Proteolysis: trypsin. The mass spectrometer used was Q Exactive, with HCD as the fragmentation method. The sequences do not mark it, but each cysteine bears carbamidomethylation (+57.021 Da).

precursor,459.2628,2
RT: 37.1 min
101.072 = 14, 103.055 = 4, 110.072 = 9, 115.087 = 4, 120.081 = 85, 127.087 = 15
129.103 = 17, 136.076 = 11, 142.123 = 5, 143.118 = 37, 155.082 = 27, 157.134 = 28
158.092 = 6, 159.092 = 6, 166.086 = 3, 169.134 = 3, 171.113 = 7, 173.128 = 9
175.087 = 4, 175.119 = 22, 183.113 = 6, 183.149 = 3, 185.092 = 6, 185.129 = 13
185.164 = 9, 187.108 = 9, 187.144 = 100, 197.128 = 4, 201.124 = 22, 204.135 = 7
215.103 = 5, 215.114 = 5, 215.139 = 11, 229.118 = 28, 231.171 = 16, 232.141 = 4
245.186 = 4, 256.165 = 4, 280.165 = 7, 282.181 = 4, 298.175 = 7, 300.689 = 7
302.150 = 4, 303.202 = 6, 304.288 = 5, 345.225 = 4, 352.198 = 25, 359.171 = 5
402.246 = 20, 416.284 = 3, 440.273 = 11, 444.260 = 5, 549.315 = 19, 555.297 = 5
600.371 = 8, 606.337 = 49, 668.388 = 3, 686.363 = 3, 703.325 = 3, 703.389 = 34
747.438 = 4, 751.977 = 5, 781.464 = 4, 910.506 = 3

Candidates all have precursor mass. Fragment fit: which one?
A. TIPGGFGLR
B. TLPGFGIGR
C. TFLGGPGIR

Answer: B

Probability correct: 99%
Ions assigned: 120.08 is immonium F, 127.09 is internal PG-CO, 143.12 is internal GI-CO, 155.08 is internal PG, 158.09 is y1-NH3, 171.11 is internal GI, 175.12 is y1, 187.14 is a2, 197.13 is b2-H2O, 215.11 is y2-NH3, 215.14 is b2, 232.14 is y2, 302.15 is internal PGF, 345.23 is y3, 352.20 is y7 2+, 359.17 is internal PGFG, 402.25 is y4, 549.32 is y5, 555.30 is b6-H2O, 606.34 is y6, 686.36 is y7-NH3, 703.39 is y7